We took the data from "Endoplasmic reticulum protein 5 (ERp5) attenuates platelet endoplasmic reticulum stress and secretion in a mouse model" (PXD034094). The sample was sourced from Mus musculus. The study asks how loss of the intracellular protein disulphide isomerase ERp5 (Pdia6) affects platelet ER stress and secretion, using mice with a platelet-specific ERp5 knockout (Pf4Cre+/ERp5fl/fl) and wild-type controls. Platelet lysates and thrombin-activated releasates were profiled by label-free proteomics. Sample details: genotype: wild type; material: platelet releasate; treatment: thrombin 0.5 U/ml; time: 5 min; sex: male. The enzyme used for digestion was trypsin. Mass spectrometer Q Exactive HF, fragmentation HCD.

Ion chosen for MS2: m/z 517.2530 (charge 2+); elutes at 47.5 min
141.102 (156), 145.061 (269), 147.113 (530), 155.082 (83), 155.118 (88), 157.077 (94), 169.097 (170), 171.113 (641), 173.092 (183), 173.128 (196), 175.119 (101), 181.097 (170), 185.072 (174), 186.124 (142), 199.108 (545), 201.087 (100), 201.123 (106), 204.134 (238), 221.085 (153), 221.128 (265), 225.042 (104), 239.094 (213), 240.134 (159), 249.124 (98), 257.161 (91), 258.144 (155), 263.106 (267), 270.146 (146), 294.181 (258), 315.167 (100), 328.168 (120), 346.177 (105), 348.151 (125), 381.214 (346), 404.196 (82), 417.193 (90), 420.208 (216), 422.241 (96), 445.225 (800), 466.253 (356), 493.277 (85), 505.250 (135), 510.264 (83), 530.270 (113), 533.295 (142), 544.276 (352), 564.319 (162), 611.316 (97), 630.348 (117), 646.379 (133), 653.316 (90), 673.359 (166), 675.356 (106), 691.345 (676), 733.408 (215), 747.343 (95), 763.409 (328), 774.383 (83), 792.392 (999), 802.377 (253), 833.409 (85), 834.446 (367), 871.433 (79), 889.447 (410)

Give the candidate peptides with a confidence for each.
GSPTFYSFK [99%]

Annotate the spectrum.
792.392 y6, 445.225 y7²⁺, 691.345 y5, 147.113 y1, 889.447 y7, 544.276 y4, 381.214 y3, 145.061 b2, 294.181 y2, 346.177 y5²⁺, 774.383 y6-H2O, 871.433 y7-H2O

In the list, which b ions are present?
b2.

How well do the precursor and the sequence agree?
The m/z calculates to 517.2531, so the error is -0.2 ppm.

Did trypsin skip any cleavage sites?
No, none.

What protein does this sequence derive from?
Kininogen-1 (Kng1, O08677), residues 67 to 75.